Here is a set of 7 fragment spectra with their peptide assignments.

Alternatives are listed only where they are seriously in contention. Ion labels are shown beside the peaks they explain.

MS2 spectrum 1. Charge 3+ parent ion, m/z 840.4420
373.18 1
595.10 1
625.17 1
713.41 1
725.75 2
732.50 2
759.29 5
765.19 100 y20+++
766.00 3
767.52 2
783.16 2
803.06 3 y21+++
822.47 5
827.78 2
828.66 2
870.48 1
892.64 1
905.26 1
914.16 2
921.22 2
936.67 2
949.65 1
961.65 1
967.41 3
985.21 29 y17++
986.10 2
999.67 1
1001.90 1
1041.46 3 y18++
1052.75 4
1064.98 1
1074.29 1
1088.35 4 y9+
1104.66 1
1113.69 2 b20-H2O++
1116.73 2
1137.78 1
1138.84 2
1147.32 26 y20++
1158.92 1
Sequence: LLPNIPHVAIFDTAFHQTMPEK 0.90
Modified residues: none | Chemical formula: C117H179N29O31S | Neutral mass: 2518.304 Da

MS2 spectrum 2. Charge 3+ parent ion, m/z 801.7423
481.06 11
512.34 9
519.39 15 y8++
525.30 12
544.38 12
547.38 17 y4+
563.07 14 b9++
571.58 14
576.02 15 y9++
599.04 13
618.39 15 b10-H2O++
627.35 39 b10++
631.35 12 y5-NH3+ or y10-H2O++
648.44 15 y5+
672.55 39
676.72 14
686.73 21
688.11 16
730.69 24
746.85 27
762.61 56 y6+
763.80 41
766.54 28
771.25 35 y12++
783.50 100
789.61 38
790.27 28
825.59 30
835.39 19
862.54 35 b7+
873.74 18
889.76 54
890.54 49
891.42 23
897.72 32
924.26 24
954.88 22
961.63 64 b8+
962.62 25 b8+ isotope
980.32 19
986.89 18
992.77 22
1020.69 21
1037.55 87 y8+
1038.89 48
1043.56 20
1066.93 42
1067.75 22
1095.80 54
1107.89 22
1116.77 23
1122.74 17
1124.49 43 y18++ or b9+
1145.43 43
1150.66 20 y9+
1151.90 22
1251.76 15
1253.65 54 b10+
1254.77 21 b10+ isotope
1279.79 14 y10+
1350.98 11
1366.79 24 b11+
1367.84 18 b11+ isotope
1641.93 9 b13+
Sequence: RFNVSEEVYEIFQNTMLKR 0.99
Modified residues: none | Chemical formula: C107H167N29O32S | Neutral mass: 2402.205 Da

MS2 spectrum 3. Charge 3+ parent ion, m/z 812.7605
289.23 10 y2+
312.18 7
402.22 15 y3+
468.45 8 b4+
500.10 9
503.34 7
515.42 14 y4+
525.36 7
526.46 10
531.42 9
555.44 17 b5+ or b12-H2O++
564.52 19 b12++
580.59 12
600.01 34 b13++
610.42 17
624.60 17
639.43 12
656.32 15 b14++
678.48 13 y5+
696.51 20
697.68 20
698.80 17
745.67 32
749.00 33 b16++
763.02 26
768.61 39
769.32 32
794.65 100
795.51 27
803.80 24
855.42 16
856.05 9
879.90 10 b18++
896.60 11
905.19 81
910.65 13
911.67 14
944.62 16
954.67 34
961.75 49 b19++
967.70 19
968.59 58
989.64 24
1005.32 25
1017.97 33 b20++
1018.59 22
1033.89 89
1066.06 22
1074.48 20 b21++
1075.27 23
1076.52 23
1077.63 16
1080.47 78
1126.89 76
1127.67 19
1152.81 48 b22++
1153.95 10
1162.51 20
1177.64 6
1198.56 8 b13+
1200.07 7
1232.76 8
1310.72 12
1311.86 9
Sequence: QIIISMGAGANAALNAFDYIIRN 0.90
Modified residues: none | Chemical formula: C108H174N30O32S | Neutral mass: 2435.260 Da

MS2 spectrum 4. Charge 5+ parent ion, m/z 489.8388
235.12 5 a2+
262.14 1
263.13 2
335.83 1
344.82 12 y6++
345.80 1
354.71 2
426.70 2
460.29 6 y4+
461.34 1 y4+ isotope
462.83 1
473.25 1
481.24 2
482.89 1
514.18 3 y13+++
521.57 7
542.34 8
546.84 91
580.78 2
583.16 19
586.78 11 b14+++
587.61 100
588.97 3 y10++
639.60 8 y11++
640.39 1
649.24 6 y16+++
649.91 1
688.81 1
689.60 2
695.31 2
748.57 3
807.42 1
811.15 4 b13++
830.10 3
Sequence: VYTHFEEYVTDHVHPMTALR 0.99
Modified residues: none | Chemical formula: C111H161N29O32S | Neutral mass: 2444.158 Da

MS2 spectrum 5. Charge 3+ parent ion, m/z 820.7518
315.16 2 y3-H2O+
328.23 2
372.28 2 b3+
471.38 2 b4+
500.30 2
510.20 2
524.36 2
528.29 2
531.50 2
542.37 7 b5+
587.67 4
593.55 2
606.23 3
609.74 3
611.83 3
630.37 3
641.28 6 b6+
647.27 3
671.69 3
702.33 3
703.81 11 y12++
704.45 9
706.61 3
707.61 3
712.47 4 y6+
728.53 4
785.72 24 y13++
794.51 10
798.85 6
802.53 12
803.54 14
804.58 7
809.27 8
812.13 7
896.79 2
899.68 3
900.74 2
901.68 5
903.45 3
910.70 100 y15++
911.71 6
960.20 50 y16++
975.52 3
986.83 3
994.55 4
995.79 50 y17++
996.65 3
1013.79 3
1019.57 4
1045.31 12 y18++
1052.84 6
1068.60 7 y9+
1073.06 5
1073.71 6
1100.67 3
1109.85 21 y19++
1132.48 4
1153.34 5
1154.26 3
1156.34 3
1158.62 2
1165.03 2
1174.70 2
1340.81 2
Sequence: IEEVAVYSYPQLVEQHEITGR 0.99
Modified residues: none | Chemical formula: C110H170N28O36 | Neutral mass: 2459.234 Da

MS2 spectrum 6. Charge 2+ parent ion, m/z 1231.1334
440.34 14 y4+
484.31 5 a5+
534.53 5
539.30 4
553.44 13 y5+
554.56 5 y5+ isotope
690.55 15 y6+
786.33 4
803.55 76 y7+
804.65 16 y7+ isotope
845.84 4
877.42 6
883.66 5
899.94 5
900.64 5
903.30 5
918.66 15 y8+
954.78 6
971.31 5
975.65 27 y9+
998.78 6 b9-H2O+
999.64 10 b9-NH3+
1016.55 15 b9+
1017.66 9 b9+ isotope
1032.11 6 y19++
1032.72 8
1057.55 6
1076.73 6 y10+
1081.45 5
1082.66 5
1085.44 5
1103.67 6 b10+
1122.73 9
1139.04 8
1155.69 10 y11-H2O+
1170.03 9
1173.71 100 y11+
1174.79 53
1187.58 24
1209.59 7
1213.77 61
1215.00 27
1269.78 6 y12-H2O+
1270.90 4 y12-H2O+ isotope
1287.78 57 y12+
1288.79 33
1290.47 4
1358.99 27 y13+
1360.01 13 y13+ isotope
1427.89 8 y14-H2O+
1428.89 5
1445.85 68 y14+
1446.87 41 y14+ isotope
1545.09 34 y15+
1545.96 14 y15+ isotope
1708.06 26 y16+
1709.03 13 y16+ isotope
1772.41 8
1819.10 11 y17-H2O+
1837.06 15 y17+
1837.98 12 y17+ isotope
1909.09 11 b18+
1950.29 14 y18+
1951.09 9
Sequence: GQNVLLEYVSANPTGDLHIGHAR 0.99
Modified residues: none | Chemical formula: C107H169N33O34 | Neutral mass: 2460.252 Da

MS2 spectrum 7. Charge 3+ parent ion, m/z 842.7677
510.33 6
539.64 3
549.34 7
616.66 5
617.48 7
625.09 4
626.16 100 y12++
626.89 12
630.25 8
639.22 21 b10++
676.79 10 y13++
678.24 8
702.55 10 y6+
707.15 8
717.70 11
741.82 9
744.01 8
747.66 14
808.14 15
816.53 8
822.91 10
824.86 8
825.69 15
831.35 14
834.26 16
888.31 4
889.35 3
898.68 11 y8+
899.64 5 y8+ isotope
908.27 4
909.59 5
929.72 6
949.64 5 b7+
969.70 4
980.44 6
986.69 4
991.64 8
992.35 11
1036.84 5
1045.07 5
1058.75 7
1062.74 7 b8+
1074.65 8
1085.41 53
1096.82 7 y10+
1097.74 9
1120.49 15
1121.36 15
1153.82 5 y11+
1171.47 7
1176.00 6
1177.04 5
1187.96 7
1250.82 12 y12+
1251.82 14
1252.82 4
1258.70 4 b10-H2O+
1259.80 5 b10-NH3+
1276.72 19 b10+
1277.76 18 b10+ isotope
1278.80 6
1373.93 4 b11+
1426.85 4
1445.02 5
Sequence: M(+15.99)YYHQPLLLTPGPTPVPDAIMR 0.85
Modified residues: oxidation on M1 | Chemical formula: C116H180N28O31S2 | Neutral mass: 2525.281 Da

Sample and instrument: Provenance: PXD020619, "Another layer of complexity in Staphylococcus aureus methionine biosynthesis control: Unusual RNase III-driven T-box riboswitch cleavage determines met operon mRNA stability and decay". Biological source: Staphylococcus aureus subsp. aureus str. Newman. Protease used: trypsin. Fragment m/z values are accurate only to about 0.5.